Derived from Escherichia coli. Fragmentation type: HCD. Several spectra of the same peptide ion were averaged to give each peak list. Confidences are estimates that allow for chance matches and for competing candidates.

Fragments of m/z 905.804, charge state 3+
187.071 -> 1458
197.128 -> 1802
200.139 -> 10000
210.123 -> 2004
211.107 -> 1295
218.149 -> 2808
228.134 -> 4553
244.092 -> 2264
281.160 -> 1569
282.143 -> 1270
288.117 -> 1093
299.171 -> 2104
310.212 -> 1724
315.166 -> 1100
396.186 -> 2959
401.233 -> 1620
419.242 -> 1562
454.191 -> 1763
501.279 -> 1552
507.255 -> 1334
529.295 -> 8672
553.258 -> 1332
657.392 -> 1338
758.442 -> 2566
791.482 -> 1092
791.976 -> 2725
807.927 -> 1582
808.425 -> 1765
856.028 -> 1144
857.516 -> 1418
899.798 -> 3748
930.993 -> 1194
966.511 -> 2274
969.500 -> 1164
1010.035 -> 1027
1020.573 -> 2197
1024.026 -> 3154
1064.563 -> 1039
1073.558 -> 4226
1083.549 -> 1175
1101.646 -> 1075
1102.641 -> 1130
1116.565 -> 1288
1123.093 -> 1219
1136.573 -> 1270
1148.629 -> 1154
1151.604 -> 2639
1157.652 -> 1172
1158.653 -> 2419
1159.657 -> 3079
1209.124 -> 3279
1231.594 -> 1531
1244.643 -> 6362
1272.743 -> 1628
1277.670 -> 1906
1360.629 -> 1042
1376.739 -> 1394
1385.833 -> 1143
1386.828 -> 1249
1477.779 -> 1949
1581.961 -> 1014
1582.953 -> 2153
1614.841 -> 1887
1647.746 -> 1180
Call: QVAN(deam)GVVDAFVHTVEQYVTKPVDAK
Confidence: near certain
Elemental formula: C122H191N31O39
Calculated monoisotopic mass: 2714.3915 Da
Explained intensity: 70%
Organism: Escherichia coli
Explained peaks:
a2+ 200.14
y5+ 529.30
y23++ 1244.64
b2+ 228.13
y19++ 1073.56
precursor-H2O+++ 899.80
y22++ 1209.12
y18++ 1024.03
b4-H2O+ 396.19
y2+ 218.15
y21++ 1151.60
y7+ 758.44
y17++ 966.51
AN(deam)G internal 244.09
y9+ 1020.57
b3+ 299.17
b2-H2O+ 210.12
y13+ 1477.78
y11+ 1277.67
y14+ 1614.84
PV internal 197.13
y14++ 13C 808.43
b5-NH3+ 454.19
y14++ 807.93
b3-H2O+ 281.16
AN(deam) internal 187.07
y12+ 1376.74
y6+ 657.39
b6-NH3+ 553.26
b2-NH3+ 211.11
b3-NH3+ 282.14
y20++ 1123.09
y16++ 930.99
b11-H2O+ 1083.55
y10+ 1148.63
y3-H2O+ 315.17
y19-H2O++ 1064.56